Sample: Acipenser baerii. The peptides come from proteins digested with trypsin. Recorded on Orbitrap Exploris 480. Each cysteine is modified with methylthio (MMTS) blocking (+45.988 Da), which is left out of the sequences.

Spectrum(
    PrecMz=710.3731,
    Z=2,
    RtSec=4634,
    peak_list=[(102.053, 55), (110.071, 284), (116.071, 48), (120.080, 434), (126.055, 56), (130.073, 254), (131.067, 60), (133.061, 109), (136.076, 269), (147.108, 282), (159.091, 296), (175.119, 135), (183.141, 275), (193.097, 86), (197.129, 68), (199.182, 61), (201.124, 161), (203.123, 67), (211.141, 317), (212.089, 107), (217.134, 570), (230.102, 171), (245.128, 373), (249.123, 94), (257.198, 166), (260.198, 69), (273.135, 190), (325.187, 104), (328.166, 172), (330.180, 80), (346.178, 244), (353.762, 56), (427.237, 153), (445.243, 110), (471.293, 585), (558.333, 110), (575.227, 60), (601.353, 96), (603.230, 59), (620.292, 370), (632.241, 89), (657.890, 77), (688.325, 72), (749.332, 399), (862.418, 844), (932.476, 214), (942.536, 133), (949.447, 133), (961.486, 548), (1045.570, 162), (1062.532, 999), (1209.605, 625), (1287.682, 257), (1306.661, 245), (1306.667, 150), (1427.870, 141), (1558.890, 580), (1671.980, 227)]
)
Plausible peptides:
1. IPFTVLECPNIK - 0.99
Molecular formula: C65H106N14O17S2; Matched intensity: 57%; Cleavages seen: 9 of 11; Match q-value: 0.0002; Precursor neutral mass: 1418.732 Da; Residues whose order the peaks leave open: P9-N10, I11-K12
Ions assigned: 1062.532 = y(9), 862.418 = y(7), 1209.605 = y(10), 471.293 = y(4), 217.134 = int. PF-28, 961.486 = y(8), 120.080 = Imm-F, 749.332 = y(6), 245.128 = int. PF, 620.292 = y(5), 211.141 = b(2), 1306.661 = y(11), 346.178 = int. PFT, 328.166 = int. PFT-18, 201.124 = int. TV, 949.447 = b(8), 445.243 = int. PFTV, 558.333 = b(5), 325.187 = int. PNI, 249.123 = int. FT, 260.198 = y(2)